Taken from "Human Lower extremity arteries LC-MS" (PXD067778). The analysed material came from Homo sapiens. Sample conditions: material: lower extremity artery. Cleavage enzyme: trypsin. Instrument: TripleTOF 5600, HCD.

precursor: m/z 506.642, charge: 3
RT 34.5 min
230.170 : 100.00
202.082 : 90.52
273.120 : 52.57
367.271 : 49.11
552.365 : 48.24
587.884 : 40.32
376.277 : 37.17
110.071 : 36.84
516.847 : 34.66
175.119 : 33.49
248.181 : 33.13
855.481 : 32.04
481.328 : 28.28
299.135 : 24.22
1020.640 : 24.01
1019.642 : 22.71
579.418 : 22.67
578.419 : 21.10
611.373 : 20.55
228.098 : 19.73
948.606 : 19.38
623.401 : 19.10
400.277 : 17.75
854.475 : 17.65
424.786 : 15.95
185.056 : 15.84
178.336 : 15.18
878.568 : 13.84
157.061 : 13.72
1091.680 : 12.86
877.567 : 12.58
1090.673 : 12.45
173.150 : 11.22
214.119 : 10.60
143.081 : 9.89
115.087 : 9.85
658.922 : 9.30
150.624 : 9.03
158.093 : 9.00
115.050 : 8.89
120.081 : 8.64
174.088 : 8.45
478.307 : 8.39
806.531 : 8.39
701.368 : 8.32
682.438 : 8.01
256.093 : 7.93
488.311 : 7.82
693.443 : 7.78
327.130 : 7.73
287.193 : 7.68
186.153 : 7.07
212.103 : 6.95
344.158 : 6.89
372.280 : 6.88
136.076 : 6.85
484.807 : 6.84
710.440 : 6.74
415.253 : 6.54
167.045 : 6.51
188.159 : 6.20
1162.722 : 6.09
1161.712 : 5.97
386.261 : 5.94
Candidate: SNAAAAALDK(+229.16)K(+229.16) - 99%
PTMs: a TMT 6/10/11-plex tag on K10 and a TMT 6/10/11-plex tag on K11; Elemental formula: C60[13C]8H118N16[15N]2O20; Calculated mass: 1516.8979 Da; Cleavages seen: 9 of 10; Observed mass: 1516.904 Da; Residues whose order the peaks leave open: S1-N2
Labelled peaks:
cleaved tag	230.17
b2	202.08
b3	273.12
y2²⁺	367.27
y6²⁺	552.37
y7²⁺	587.88
y1	376.28
y5²⁺	516.85
y4²⁺	481.33
y8²⁺	623.40
y3²⁺	424.79
b2-NH3	185.06
AAA internal	214.12
y9²⁺	658.92
a2	174.09
b3-NH3	256.09
b4-NH3	327.13
b4	344.16